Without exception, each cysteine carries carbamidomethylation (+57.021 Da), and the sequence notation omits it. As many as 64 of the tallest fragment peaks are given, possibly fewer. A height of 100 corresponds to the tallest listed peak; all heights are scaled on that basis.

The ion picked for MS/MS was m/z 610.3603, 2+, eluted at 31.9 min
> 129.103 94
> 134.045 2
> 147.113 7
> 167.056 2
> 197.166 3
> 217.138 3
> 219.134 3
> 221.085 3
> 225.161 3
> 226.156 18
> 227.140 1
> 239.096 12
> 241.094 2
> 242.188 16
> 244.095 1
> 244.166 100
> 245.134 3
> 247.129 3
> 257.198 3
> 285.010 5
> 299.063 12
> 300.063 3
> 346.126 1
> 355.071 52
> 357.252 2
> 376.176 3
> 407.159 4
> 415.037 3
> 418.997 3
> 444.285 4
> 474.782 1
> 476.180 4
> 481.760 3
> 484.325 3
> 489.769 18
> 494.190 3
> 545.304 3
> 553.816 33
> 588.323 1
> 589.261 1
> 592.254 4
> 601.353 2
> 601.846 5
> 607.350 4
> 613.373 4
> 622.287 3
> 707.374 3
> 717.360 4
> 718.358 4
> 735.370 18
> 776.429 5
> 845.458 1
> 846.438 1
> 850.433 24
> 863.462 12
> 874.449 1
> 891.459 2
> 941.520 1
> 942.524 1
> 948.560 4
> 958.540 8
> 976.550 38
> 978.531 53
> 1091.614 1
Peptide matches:
* IKKNEYSIPK	secure, 99%
Chemical formula: C56H94N14O16
Theoretical neutral mass: 1218.6972 Da
Precursor mass error: +7.2 ppm
Intensity explained: 74%
Measured neutral mass: 1218.706 Da
Order not shown by the fragments: none
Peak labels: {"129.103": "y(1)-H2O", "147.113": "y(1)", "225.161": "b(2)-NH3", "226.156": "y(2)-H2O", "227.140": "y(2)-NH3", "242.188": "b(2)", "244.095": "NE internal", "244.166": "y(2)", "257.198": "KK internal", "357.252": "y(3)", "407.159": "NEY internal", "444.285": "y(4)", "484.325": "b(4)", "489.769": "y(8)++", "494.190": "NEYS internal", "545.304": "y(9)-NH3++", "553.816": "y(9)++", "601.353": "p-H2O++", "601.846": "p-NH3++", "607.350": "y(5)", "613.373": "b(5)", "776.429": "b(6)", "845.458": "b(7)-H2O", "846.438": "b(7)-NH3", "850.433": "y(7)", "863.462": "b(7)", "948.560": "a(8)", "958.540": "b(8)-H2O", "976.550": "b(8)", "978.531": "y(8)"}

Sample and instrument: Derived from Homo sapiens. Digestion of the proteins employed trypsin. The fragments were produced by HCD.